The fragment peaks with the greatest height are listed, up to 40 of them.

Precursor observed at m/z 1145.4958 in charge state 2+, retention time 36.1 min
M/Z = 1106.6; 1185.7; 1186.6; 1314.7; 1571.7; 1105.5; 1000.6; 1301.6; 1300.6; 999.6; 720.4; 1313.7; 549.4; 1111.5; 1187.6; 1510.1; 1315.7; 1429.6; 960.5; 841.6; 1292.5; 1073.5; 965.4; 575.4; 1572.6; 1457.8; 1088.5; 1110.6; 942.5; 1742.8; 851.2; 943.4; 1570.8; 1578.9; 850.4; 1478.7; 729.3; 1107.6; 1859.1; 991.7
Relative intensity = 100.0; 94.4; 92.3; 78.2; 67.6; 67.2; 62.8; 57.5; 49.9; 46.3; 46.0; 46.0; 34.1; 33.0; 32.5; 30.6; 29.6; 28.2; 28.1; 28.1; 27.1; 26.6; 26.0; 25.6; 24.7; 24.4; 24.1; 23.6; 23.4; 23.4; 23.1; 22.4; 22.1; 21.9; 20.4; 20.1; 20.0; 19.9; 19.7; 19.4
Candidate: KQYANDNGVDGEWTYDDATK
Assignment confidence: 0.90
Mods: none
Elemental formula: C98H140N26O38
Calculated mass: 2288.9822 Da
Precursor mass error: -2.2 ppm
Share of listed intensity explained: 28%
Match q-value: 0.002
From protein: Immunoglobulin G-binding protein G (spg, P06654)
Termini: one end was not made by the enzyme
Peaks accounted for:
mz,ion
549.4,y(5)
999.6,y(8) +WTY
1185.7,y(10) +GE
1300.6,y(11) +D
1570.8,y(14) +NGV
720.4,b(6)
1105.5,b(10)
1578.9,b(14)
1110.6,y(9)-H2O
1088.5,b(10)-NH3

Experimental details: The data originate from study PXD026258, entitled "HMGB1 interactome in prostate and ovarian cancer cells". Biological source: Homo sapiens. The digesting enzyme was trypsin. Which instrument and fragmentation? LTQ Orbitrap Velos and CID. The fragment scans are low resolution (about ±0.5 m/z).